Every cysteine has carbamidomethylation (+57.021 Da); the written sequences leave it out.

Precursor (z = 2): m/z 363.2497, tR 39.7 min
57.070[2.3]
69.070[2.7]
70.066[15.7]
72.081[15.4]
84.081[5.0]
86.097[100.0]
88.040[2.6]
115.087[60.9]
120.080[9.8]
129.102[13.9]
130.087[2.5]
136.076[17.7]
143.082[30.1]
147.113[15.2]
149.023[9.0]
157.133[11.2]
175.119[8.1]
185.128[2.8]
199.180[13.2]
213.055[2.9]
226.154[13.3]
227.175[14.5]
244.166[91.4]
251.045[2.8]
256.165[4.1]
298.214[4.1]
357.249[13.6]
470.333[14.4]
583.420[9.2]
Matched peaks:
immonium L/I	86.10
y2	244.17
a2	115.09
b2	143.08
immonium P	70.07
y1	147.11
internal IL	227.18
y4	470.33
y1-H2O	129.10
y3	357.25
y2-H2O	226.15
internal IL-CO	199.18
internal AI-CO	157.13
y5	583.42
immonium K-NH3	84.08
b3	256.17
internal AIL	298.21
internal AI	185.13
y1-NH3	130.09
Best match: AAILLPK - 0.50 or AAILIPK - 0.50
The I/L forms fit the peaks equally well.
Measured neutral mass: 724.485 Da

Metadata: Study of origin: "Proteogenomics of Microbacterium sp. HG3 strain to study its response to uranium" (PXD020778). Sample from Microbacterium sp. Sample conditions: strain: HG3. The proteins underwent trypsin digestion. Acquisition instrument: Q Exactive HF.